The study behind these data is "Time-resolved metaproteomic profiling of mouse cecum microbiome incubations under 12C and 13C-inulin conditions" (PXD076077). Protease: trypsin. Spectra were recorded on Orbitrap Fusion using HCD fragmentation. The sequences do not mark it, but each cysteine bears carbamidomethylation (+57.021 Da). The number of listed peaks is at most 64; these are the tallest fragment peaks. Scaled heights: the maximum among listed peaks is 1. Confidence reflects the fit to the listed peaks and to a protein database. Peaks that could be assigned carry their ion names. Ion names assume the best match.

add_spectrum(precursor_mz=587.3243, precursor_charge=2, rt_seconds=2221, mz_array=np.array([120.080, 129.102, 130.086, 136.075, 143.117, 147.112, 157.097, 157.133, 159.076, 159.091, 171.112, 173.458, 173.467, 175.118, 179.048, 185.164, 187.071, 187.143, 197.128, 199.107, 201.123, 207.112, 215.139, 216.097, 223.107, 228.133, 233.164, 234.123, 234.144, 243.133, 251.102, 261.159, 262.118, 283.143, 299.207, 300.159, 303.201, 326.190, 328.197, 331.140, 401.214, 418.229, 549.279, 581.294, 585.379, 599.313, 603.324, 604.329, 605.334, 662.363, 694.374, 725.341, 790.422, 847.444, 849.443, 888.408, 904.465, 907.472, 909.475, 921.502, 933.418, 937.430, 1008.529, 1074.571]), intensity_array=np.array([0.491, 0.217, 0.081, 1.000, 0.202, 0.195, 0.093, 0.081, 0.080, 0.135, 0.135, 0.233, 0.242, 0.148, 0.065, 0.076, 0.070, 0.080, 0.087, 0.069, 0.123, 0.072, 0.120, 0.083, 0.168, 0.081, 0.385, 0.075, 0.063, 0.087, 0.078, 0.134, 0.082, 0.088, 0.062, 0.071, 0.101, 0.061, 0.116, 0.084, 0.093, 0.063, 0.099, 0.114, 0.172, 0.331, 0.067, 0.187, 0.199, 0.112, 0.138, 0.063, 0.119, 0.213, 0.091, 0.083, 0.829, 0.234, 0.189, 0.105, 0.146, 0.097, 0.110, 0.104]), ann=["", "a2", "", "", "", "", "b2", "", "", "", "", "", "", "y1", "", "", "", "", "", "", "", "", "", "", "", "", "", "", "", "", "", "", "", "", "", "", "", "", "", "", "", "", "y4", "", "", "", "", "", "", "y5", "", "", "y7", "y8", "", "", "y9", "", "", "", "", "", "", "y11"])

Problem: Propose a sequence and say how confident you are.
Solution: VGIGGGAICITR - confident, 99%

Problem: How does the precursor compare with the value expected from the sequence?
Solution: The calculated m/z equals 587.3241; accordingly, the error equals +0.4 ppm.

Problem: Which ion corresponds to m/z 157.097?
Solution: You are looking at b2 at m/z 157.097, which corresponds to the first 2 residues (VG), charge 1+.

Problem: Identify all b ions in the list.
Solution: b2.